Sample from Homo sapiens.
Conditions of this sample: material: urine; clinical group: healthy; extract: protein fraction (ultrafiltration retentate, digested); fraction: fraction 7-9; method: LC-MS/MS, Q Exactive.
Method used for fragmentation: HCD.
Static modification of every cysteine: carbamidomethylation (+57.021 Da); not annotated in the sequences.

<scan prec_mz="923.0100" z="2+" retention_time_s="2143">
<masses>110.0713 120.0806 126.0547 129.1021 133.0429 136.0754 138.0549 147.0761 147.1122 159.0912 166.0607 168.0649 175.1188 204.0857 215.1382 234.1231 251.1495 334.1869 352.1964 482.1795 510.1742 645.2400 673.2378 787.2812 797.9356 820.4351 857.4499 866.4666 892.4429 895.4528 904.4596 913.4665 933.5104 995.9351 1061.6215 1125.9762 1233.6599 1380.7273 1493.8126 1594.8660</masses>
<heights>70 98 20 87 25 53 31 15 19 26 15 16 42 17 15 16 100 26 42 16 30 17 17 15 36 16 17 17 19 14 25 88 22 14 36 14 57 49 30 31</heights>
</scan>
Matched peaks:
- 110.0713: imm(H)
- 120.0806: imm(F)
- 133.0429: imm(C(cam))
- 175.1188: y1
- 215.1382: int(TL)
- 251.1495: b2
- 334.1869: b3-H2O
- 352.1964: b3
- 797.9356: y14++
- 820.4351: y7
- 857.4499: y15-H2O++
- 866.4666: y15++
- 933.5104: y8
- 1061.6215: y9
- 1233.6599: y11
- 1380.7273: y12
- 1493.8126: y13
- 1594.8660: y14
Top hit: LHTLFGDKLCTVATLR, confident, 99%
Chemical formula: C82H137N23O23S; Precursor mass error: +4.1 ppm; Intensity explained: 55%; Organism: Homo sapiens; Measured neutral mass: 1844.005 Da; Order not fixed by the main ion series: G6-D7, C10-L15